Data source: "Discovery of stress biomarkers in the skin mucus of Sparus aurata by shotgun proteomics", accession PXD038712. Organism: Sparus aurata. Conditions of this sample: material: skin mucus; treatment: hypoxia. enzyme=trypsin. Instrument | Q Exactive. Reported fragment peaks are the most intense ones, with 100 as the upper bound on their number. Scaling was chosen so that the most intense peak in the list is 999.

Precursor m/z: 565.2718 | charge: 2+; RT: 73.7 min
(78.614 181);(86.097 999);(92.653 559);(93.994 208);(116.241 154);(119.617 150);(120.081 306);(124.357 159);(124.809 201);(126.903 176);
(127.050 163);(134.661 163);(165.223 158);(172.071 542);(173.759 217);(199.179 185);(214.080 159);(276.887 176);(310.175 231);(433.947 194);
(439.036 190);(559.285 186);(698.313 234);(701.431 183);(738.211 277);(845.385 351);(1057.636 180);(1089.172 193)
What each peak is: y2 +YK at 310.18 | y5 +LC[Carbamidomethyl]D at 698.31 | y6 +F at 845.39 | b2 +GN at 172.07 | Imm-L/I at 86.10 | Imm-F at 120.08
Rank 1: GNIFLC[Carbamidomethyl]DYK
Posterior probability: 99%
PTMs: carbamidomethylation on C6; Monoisotopic mass: 1128.5274 Da; Explained intensity: 38%; Bonds covered: 4 of 8; Precursor neutral mass: 1128.529 Da